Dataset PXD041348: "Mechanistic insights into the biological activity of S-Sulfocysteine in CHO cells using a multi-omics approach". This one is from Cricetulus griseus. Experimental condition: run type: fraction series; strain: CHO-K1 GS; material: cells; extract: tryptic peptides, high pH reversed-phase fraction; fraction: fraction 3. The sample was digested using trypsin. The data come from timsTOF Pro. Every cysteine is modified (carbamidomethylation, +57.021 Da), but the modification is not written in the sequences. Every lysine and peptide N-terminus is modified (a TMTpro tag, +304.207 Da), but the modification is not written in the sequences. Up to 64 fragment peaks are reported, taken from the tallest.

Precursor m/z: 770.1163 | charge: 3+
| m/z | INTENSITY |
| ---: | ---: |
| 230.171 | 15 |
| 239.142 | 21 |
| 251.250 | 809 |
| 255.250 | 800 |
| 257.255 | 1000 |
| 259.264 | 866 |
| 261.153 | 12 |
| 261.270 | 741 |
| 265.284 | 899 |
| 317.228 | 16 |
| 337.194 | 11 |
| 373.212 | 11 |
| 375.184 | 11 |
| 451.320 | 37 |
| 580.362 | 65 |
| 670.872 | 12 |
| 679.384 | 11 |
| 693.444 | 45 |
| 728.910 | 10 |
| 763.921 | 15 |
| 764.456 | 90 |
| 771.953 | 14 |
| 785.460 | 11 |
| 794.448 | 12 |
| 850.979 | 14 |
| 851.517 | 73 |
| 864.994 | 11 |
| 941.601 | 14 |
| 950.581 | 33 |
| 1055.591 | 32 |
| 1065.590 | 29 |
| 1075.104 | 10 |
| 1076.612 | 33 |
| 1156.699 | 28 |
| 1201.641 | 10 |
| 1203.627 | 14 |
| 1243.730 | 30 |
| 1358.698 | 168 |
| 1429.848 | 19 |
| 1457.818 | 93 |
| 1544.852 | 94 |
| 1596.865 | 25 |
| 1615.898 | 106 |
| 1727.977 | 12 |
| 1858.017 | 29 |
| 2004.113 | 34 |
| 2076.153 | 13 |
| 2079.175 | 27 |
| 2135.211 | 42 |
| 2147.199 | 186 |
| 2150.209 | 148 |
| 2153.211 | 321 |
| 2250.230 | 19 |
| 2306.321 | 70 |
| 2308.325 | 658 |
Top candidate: GKFNTSDVSAIEK
Confidence: 0.90
Chemical formula: C84[13C]21H173N19[15N]6O31
Error: +0.6 ppm
Bond coverage: 9 of 12
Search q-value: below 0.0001
Neutral mass: 2307.327 Da
Order taken from the database: G1-F3, N4-T5
Interpreted peaks:
451.32,y1
580.36,y2
670.87,b7-H2O²⁺
693.44,y3
763.92,b9-H2O²⁺
851.52,y5
864.99,b11²⁺
941.60,b3
950.58,y6
1156.70,b5
1243.73,b6
1457.82,b8
1544.85,b9
1615.90,b10
1858.02,b12
2308.33,precursor